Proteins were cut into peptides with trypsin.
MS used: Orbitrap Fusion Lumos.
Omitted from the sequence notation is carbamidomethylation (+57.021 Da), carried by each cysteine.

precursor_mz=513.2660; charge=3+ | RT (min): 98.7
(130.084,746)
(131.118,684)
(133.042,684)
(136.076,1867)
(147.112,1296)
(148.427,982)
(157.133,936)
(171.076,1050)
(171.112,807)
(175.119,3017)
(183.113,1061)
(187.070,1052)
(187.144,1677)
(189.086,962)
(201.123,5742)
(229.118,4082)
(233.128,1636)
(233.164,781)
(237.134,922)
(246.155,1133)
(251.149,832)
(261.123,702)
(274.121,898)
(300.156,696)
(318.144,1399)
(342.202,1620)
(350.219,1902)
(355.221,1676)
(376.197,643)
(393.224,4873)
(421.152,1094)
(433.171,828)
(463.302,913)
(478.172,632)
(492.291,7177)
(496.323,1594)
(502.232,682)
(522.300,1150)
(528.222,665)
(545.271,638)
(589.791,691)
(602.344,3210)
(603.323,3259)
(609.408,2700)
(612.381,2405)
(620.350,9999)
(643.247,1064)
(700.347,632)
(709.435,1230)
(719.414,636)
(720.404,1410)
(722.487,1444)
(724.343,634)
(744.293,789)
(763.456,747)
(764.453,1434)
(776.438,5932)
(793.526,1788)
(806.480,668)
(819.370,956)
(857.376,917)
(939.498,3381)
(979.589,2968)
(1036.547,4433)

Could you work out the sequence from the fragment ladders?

Precursor m/z = 513.2660, charge = 3+, neutral mass = 1536.776 Da.

For the y series, read from the C-terminus and start from water plus a proton (19.018):
y1 175.119: +156.101 = R
y2 246.155: +71.036 = A
y3 393.224: +147.069 = F
y4 492.291: +99.067 = V
y5 620.350: +128.059 = Q
y6 719.414: +99.064 = V
y7 776.438: +57.024 = G
y8 939.498: +163.060 = Y
y9 1036.547: +97.049 = P
Remaining mass between the last y ion and MH+: 501.24 = residues left unassigned

b ions read from the N-terminal end; the starting point is a proton (1.007):
b2 229.118: +228.111 = tentatively D + L/I, or E + V, or M + P, order unknown
b3 342.202: +113.084 = L/I
b4 502.232: +160.030 = C(+57.02)
b ion 819.370: +317.138 = tentatively M + W, order unknown

Putting the steps together: <gap 228.111>LCPYGVQVFAR. This is not a full sequence. Any L could be I.

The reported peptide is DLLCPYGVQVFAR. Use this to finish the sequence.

228.111 Da is DL, whose residues add up to 228.111.
Its calculated mass is 1536.776 Da, and the precursor gives 1536.776.

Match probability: 0.99
Assignments: 620.350 = y5; 492.291 = y4; 776.438 = y7; 201.123 = a2; 393.224 = y3; 1036.547 = y9; 229.118 = b2; 939.498 = y8; 603.323 = y5-NH3; 175.119 = y1; 136.076 = immonium Y; 233.128 = internal PY-CO; 342.202 = b3; 318.144 = internal PYG; 246.155 = y2; 421.152 = internal CPY; 819.370 = b7; 274.121 = internal LC; 261.123 = internal PY; 133.042 = immonium C(cam); 502.232 = b4; 376.197 = y3-NH3; 545.271 = internal PYGVQ; 719.414 = y6; 478.172 = internal CPYG